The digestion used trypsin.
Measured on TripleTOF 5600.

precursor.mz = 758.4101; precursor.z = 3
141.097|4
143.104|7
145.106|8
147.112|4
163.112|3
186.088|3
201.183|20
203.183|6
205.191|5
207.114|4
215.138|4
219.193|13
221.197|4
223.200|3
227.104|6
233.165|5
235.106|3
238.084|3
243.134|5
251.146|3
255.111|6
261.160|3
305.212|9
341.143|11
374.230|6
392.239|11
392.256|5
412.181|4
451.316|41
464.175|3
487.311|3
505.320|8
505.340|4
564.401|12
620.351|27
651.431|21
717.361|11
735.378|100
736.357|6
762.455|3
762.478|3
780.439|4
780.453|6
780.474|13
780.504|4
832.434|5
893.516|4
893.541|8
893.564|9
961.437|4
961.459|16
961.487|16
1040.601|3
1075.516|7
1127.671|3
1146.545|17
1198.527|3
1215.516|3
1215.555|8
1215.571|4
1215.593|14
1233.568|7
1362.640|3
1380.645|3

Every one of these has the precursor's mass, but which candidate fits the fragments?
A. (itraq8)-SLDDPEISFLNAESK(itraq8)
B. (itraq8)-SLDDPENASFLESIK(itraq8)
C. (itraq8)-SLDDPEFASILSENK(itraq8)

Option B. Matched fragment ions of the b and y series: 7 for A, 16 for B and 7 for C.

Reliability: very strong
Fragment annotation: 186.088: int. NA; 215.138: int. LE-CO; 233.165: int. FL-CO; 235.106: int. SF; 243.134: int. LE; 261.160: int. FL; 305.212: cleaved tag; 341.143: int. PEN; 392.239: b1; 412.181: int. PENA; 451.316: y1; 487.311: b2-H2O; 505.320: b2; 564.401: y2; 620.351: b3; 651.431: y3; 717.361: b4-H2O; 735.378: b4; 762.455: y4-H2O; 780.474: y4; 832.434: b5; 893.564: y5; 961.487: b6; 1075.516: b7; 1127.671: y7; 1146.545: b8; 1215.571: b9-H2O; 1233.568: b9; 1362.640: b10-H2O; 1380.645: b10